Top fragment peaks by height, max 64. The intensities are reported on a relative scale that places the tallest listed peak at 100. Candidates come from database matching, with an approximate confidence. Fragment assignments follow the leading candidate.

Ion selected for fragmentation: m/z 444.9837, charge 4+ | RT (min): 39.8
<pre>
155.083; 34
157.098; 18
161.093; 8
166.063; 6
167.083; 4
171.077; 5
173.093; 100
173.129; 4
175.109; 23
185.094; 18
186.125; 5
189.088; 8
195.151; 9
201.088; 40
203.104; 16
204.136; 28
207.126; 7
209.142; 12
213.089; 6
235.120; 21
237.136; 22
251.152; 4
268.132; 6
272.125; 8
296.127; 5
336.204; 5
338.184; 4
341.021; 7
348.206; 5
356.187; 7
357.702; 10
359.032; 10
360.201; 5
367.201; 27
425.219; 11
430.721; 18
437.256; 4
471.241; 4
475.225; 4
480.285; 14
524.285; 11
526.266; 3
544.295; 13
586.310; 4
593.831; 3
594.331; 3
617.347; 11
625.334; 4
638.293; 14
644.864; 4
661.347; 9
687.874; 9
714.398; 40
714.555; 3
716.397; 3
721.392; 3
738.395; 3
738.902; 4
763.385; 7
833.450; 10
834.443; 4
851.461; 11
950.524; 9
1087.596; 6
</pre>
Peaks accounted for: 204.136: y2 +GK, 367.201: y3 +Y, 480.285: y4 +L, 617.347: y5 +H, 714.398: y6 +P, 357.702: y6²⁺, 851.461: y7 +H, 950.524: y8 +V, 1087.596: y9 +H, 544.295: y9²⁺, 593.831: y10²⁺ +V, 687.874: y12²⁺ +ST, 738.395: y13²⁺ +T, 201.088: b2 +AE, 186.125: y2-H2O, 173.093: a2, 161.093: internal TS-CO, 171.077: internal TS-H2O, 175.109: internal TT-CO, 185.094: internal TT-H2O, 189.088: internal TS, 203.104: internal TT, 207.126: internal HP-CO, 209.142: internal VH-CO, 235.120: internal HP, 237.136: internal VH, 251.152: internal HL, 336.204: internal VHV, 338.184: internal TVH, 348.206: internal PHL, 425.219: internal STVH, 437.256: internal TVHV, 471.241: internal HLYG, 594.331: y10²⁺ iso1, 738.902: y13²⁺ iso1
Peptide: AETTSTVHVHPHLYGK
Reliability: very high
Alternative assignments: -
Modified residues: none; Molecular formula: C79H121N23O24; Calculated monoisotopic mass: 1775.8955 Da; Mass error: +5.7 ppm; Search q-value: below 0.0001; Order not fixed by the main ion series: A1-E2, S5-T6, G15-K16

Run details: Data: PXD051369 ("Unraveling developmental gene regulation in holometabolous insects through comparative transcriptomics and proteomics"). The sample analysed here came from Bombyx mori. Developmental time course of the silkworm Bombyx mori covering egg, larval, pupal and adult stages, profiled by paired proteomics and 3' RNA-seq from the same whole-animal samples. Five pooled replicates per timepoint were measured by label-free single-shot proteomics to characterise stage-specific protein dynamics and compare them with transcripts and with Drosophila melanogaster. Proteins were digested with trypsin. Fragmentation by HCD; spectra measured on Orbitrap Exploris 480.